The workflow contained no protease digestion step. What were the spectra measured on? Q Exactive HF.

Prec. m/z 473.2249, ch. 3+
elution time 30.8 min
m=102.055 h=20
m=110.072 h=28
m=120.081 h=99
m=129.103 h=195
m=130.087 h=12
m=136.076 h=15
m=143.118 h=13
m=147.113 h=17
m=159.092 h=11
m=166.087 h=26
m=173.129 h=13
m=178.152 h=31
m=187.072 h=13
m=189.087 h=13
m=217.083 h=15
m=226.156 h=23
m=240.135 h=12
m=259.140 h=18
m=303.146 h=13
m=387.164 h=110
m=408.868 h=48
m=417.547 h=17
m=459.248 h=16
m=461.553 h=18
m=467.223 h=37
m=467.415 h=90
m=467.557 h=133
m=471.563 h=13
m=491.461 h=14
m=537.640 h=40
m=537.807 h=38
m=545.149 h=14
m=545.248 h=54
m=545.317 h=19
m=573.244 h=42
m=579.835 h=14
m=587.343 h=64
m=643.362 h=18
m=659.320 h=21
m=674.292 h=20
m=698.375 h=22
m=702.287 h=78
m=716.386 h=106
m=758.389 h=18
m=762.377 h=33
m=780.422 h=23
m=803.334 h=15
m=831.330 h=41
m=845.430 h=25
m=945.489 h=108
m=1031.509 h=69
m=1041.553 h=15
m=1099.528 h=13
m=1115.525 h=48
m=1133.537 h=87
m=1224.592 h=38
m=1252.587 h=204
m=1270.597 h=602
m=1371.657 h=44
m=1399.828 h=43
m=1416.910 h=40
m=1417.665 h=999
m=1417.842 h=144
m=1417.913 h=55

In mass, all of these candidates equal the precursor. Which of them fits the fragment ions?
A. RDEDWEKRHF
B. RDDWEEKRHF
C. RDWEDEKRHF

Result: B, RDDWEEKRHF. Matched b and y ions per candidate: 9 for A, 13 for B and 9 for C.

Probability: 99%
Assigned peaks: 166.087 y1; 303.146 y2; 459.248 y3; 587.343 y4; 716.386 y5; 845.430 y6; 1031.509 y7; 387.164 b3; 573.244 b4; 702.287 b5; 831.330 b6; 1115.525 b8; 1252.587 b9; 698.375 y5-H2O; 545.248 a4; 674.292 a5; 803.334 a6; 1224.592 a9; 467.223 p-H2O+++; 1417.665 p; 102.055 imm E; 110.072 imm H; 120.081 imm F; 159.092 imm W